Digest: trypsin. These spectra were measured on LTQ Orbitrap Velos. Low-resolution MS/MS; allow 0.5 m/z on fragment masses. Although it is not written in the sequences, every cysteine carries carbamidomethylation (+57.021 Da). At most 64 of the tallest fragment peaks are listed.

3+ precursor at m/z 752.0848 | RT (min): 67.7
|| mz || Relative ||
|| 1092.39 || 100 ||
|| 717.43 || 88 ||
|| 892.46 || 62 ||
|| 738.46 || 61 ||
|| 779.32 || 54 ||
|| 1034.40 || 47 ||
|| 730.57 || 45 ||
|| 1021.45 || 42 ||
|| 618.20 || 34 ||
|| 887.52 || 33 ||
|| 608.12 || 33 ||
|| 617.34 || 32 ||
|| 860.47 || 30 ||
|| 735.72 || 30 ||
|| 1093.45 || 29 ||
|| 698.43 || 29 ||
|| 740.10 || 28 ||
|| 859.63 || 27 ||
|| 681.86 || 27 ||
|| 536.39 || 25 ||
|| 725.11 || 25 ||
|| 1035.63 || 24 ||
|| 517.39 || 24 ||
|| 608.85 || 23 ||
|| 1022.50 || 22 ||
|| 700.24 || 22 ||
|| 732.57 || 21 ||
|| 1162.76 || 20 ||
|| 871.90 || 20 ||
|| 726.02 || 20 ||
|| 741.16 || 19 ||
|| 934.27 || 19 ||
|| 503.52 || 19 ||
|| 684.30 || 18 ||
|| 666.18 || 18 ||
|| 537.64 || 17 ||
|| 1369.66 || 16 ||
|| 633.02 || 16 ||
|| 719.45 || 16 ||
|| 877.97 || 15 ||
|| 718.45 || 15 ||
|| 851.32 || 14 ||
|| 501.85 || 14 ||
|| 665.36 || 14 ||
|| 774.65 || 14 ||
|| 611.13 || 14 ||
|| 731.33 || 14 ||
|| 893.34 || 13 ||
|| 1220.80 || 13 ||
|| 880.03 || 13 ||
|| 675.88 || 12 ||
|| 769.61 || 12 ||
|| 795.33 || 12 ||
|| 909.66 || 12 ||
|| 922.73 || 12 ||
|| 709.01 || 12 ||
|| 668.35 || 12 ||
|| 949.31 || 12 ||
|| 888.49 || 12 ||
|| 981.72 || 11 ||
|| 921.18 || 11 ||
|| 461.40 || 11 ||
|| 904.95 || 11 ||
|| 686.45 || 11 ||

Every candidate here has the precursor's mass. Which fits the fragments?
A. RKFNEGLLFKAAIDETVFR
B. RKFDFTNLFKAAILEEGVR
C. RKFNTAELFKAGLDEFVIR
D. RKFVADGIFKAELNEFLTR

Chosen: D (RKFVADGIFKAELNEFLTR).

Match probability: 0.99
Marked peaks:
536.39 → y4+
611.13 → y10++
617.34 → b11++
665.36 → y5+
681.86 → b12++
684.30 → y11++
700.24 → y18+++ or b6-NH3+
717.43 → b6+
718.45 → b6+ isotope
738.46 → b13++
769.61 → y13++
779.32 → y6+
795.33 → b14++
887.52 → b8+
888.49 → b8+ isotope
892.46 → y7+
893.34 → y7+ isotope
1021.45 → y8+
1022.50 → y8+ isotope
1034.40 → b9+
1092.39 → y9+
1093.45 → y9+ isotope
1162.76 → b10+
1220.80 → y10+